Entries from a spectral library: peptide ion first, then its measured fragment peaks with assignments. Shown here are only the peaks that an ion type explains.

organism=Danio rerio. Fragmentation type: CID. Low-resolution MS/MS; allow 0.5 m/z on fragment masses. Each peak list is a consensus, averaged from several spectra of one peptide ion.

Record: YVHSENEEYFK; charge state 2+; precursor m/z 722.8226
235.0,4 [a2+] 382.2,9 [b3-H2O+] 400.2,15 [b3+] 568.2,8 [y4-H2O+] 582.8,57 [y9-H2O++] 586.4,10 [y4+]
591.8,100 [y9++] 598.4,7 [b5-H2O+] 829.4,8 [y6+] 859.4,9 [b7+] 958.4,9 [y7+] 988.4,4 [b8+]
1027.4,3 [y8-H2O+] 1045.4,36 [y8+] 1182.6,9 [y9+] 1298.6,8 [b10+]
Confidence: secure

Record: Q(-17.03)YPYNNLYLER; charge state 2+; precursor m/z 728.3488
304.2,7 [y2+] 417.2,14 [y3+] 418.2,3 [y3+ M+1] 535.2,4 [b4+] 562.4,3 [y4-H2O+] 580.4,19 [y4+]
581.4,6 [y4+ M+1] 591.4,100 [y9++] 649.2,4 [b5+] 693.4,8 [y5+] 694.4,4 [y5+ M+1] 763.4,6 [b6+]
807.4,8 [y6+] 808.4,4 [y6+ M+1] 876.4,22 [b7+] 877.4,10 [b7+ M+1] 921.6,5 [y7+] 922.4,4 [y7+ M+1]
1022.4,2 [b8-NH3+] 1039.4,12 [b8+] 1040.6,7 [b8+ M+1] 1152.6,5 [b9+] 1281.6,4 [b10+]
Confidence: secure

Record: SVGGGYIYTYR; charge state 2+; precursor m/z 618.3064
187.2,9 [b2+] 338.4,12 [y2+] 340.2,14 [b5-H2O+] 439.4,22 [y3+] 440.2,9 [y3+ M+1] 521.4,9 [b6+]
602.4,100 [y4+] 603.4,31 [y4+ M+1] 609.4,45 [prec-H2O++] 634.4,12 [b7+] 715.4,58 [y5+] 716.4,31 [y5+ M+1]
779.4,10 [b8-H2O+] 878.6,11 [y6+] 935.6,11 [y7+] 992.6,9 [y8+] 1049.6,97 [y9+] 1050.6,43 [y9+ M+1]
Confidence: secure